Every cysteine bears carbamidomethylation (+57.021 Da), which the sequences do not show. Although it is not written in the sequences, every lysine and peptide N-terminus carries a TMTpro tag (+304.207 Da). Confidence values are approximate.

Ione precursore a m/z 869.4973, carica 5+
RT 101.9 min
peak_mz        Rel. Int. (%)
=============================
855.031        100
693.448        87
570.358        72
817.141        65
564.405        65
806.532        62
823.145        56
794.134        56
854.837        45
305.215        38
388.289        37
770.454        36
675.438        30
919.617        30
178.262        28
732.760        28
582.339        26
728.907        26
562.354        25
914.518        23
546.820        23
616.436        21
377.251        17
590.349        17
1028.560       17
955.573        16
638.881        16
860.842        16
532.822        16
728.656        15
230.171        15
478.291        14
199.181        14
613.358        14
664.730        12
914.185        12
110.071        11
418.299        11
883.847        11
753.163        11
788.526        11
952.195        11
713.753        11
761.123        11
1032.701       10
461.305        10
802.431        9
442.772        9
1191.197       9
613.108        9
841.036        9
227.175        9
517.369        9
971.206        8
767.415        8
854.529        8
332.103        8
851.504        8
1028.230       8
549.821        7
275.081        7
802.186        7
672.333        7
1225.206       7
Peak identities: [(855.031, "b10^2"), (693.448, "y3"), (570.358, "b10^3"), (564.405, "y2"), (806.532, "y4"), (823.145, "b18^3"), (794.134, "b17^3"), (305.215, "cleaved tag"), (770.454, "b16^3"), (675.438, "y3-H2O"), (919.617, "y5"), (732.760, "b15^3"), (582.339, "b8^2"), (562.354, "internal EK"), (914.518, "b20^3 13C"), (546.820, "b7^2"), (616.436, "b3"), (377.251, "b4^2"), (1028.560, "b25^3 13C"), (955.573, "b6"), (638.881, "b9^2"), (860.842, "b19^3"), (478.291, "b6^2"), (199.181, "internal LL-CO"), (664.730, "b13^3"), (914.185, "b20^3"), (110.071, "H immonium"), (418.299, "b1"), (788.526, "y4-H2O"), (952.195, "b21^3"), (713.753, "b14^3"), (1032.701, "y6"), (442.772, "b5^2"), (227.175, "internal LL"), (517.369, "b2"), (971.206, "b22^3"), (332.103, "internal CNG"), (1028.230, "b25^3"), (275.081, "internal CN"), (1225.206, "b18-H2O^2")]
Leading candidate: IVVHMAHALKPGEFGLASICNGGGGASALLIEKL (firm)
Calculated mass: 4342.4479 Da; Error: +0.5 ppm; Explained intensity: 72%; Precursor neutral mass: 4342.450 Da; Residues whose order the peaks leave open: P11-E13, A26-A28, K33-L34

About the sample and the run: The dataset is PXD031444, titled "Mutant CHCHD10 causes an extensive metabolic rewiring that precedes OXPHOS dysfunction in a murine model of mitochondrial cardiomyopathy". Species: Mus musculus. Cleavage enzyme: trypsin. Setup: Orbitrap Fusion Lumos, HCD.